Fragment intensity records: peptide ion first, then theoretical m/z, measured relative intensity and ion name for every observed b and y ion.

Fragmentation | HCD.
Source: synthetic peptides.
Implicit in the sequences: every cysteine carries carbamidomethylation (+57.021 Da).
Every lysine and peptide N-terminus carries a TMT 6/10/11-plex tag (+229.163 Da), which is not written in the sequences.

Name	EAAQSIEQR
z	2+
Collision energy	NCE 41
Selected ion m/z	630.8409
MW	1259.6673
mass  rel. int.  Annotation
175.12  80  y1+
303.18  100  y2+
359.21  49  b1+
430.25  35  b2+
432.22  6  y3+
501.29  51  b3+
545.30  5  y4+
629.35  62  b4+
632.34  11  y5+
716.38  90  b5+
760.39  8  y6+
829.46  17  b6+
831.43  19  y7+
902.47  44  y8+
958.50  23  b7+
//

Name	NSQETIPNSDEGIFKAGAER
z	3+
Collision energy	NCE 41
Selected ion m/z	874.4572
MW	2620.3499
mass  rel. int.  Annotation
175.12  51  y1+
304.16  5  y2+
344.21  48  b1+
375.20  5  y3+
430.76  3  y6++
431.25  38  b2+
432.22  15  y4+
503.26  19  y5+
504.30  6  y7++
559.30  50  b3+
560.84  3  y8++
589.35  20  y9++
653.87  23  y10++
688.35  89  b4+
711.38  2  y11++
754.90  4  y12++
789.39  100  b5+
811.92  3  y13++
860.45  21  y14++
902.48  30  b6+
1007.58  8  y7+
1177.69  11  y9+
1306.73  10  y10+
1315.63  2  b10+
1421.76  2  y11+
1508.79  2  y12+
1719.89  7  y14+
//

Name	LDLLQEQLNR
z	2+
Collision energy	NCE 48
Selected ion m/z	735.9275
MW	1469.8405
mass  rel. int.  Annotation
175.12  44  y1+
289.16  8  y2+
343.25  19  b1+
402.25  6  y3+
458.28  100  b2+
530.30  9  y4+
571.37  42  b3+
659.35  3  y5+
684.45  20  b4+
787.41  2  y6+
812.51  9  b5+
900.49  2  y7+
941.55  4  b6+
1013.57  6  y8+
1128.60  2  y9+
//

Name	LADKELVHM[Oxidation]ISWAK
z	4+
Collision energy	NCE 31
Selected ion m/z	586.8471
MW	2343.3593
mass  rel. int.  Annotation
317.20  2  y3++
343.25  2  b1+
376.28  27  y1+
447.31  55  y2+
455.61  63  b8+++
490.78  3  y6++
504.63  100  b9+++
508.31  11  b5++
529.32  6  b3+
542.32  31  b10+++
559.30  7  y7++
564.86  26  b6++
606.02  4  y11+++
614.39  85  b7++
633.39  60  y3+
657.04  3  b13+++
682.92  39  b8++
720.42  83  y4+
756.44  7  b9++
812.98  2  b10++
833.51  28  y5+
856.49  2  b11++
980.54  3  y6+
1015.62  2  b5+
1227.77  2  b7+
//

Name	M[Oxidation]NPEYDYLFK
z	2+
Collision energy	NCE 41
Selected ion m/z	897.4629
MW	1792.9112
mass  rel. int.  Annotation
376.28  99  y1+
377.21  27  b1+
491.25  14  b2+
523.34  100  y2+
636.43  44  y3+
652.34  2  y8++
717.34  4  b4+
799.49  79  y4+
914.52  28  y5+
995.43  9  b6+
1077.58  26  y6+
1158.50  4  b7+
1206.62  5  y7+
1303.68  32  y8+
1417.72  10  y9+
//

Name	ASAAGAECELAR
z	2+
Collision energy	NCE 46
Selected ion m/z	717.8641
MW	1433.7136
mass  rel. int.  Annotation
175.12  100  y1+
246.16  16  y2+
301.21  43  b1+
359.24  30  y3+
388.24  43  b2+
459.28  40  b3+
488.28  8  y4+
530.31  32  b4+
587.34  70  b5+
648.31  18  y5+
658.37  45  b6+
777.36  2  y6+
787.41  31  b7+
848.39  2  y7+
905.41  5  y8+
947.45  7  b8+
976.45  5  y9+
1047.49  4  y10+
1076.49  5  b9+
1134.52  6  y11+
//